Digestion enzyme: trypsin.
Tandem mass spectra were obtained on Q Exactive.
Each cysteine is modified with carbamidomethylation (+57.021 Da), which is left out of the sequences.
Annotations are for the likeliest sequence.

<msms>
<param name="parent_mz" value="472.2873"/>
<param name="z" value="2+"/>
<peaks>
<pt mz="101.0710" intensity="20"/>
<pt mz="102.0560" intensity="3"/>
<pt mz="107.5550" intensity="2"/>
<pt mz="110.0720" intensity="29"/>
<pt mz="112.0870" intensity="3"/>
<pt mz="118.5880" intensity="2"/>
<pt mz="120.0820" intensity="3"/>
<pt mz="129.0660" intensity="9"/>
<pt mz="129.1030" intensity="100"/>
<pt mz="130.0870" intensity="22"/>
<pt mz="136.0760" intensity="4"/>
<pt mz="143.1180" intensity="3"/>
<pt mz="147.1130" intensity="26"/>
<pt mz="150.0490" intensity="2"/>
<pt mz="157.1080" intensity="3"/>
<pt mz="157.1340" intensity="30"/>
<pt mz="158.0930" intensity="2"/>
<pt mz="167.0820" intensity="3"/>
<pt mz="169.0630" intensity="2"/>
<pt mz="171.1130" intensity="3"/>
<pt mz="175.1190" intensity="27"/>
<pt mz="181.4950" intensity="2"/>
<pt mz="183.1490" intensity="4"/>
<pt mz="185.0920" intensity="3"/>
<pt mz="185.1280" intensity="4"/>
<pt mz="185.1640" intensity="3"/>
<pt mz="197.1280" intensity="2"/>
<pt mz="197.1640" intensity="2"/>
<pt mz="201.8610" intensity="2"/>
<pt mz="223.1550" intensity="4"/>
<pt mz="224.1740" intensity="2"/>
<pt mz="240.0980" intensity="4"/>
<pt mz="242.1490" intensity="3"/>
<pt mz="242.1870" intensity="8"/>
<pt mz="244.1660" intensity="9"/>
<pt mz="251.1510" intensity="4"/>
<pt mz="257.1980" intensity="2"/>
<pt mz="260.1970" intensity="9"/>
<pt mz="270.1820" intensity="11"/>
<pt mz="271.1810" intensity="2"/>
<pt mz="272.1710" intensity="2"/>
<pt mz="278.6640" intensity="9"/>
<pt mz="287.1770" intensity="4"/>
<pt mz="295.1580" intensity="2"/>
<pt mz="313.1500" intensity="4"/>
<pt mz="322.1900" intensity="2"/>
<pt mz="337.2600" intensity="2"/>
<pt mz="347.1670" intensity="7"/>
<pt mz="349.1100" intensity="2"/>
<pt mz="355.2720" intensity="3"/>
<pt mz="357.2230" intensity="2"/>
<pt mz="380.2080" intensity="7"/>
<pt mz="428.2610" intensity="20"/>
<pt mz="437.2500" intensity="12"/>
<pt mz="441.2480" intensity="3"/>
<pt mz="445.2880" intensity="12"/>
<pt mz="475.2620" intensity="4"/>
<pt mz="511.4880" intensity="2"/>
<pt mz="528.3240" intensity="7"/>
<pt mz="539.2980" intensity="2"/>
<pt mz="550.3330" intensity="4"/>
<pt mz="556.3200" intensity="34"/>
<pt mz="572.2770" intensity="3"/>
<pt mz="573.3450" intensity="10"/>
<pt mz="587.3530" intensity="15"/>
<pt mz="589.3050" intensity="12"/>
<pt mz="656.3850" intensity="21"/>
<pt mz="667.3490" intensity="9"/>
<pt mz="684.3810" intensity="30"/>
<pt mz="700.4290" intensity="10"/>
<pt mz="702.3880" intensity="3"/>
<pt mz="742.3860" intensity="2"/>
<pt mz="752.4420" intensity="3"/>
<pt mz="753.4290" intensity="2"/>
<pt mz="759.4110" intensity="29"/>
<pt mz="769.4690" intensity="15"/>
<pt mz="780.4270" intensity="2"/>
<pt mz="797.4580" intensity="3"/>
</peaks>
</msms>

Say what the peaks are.
immonium Q 101.0710; immonium R-NH3 112.0870; y1-H2O 129.1030; y1-NH3 130.0870; y1 147.1130; y2-H2O 242.1870; y2 260.1970; b5^2 278.6640; b3 357.2230; b4 428.2610; internal-AQQL 441.2480; a5 528.3240; b5-NH3 539.2980; b5 556.3200; y5 587.3530; a6 656.3850; b6-NH3 667.3490; b6 684.3810; a7 769.4690; b7-NH3 780.4270; b7 797.4580

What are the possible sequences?
- RISAQQLK - 0.99